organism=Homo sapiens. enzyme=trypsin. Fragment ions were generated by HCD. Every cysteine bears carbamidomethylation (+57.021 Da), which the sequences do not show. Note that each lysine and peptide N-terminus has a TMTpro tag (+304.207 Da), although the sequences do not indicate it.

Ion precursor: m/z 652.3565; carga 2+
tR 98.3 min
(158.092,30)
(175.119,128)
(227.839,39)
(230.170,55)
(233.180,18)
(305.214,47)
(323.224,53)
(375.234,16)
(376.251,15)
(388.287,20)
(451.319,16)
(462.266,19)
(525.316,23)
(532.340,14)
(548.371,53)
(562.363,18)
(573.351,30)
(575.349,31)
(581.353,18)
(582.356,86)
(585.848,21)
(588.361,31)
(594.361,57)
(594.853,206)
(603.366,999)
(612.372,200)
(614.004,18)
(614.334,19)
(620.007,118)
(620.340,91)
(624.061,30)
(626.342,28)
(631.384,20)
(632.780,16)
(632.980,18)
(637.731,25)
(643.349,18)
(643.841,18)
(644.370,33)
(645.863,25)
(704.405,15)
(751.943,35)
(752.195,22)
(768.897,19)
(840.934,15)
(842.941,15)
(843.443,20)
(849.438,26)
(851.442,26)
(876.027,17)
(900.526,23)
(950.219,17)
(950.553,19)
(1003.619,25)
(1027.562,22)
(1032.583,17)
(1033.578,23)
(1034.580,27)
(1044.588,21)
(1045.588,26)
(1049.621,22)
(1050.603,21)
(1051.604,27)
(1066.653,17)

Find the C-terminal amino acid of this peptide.
Arginine (R)

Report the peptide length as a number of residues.
Peptide length = 8 residues.

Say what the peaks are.
y1+ at 175.119, y3+ at 375.234, y4+ at 462.266, y5+ at 575.349, b2+ at 562.363, y1-NH3+ at 158.092, y6-H3PO4+ at 644.370, b3-H3PO4+ at 631.384, prec-H3PO4++ at 603.366, prec-H2O++ at 643.349, prec-NH3++ at 643.841, tag ion at 305.214

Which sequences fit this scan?
- TRS[+79.9663]LSSLR, probability 98%

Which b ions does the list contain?
b2.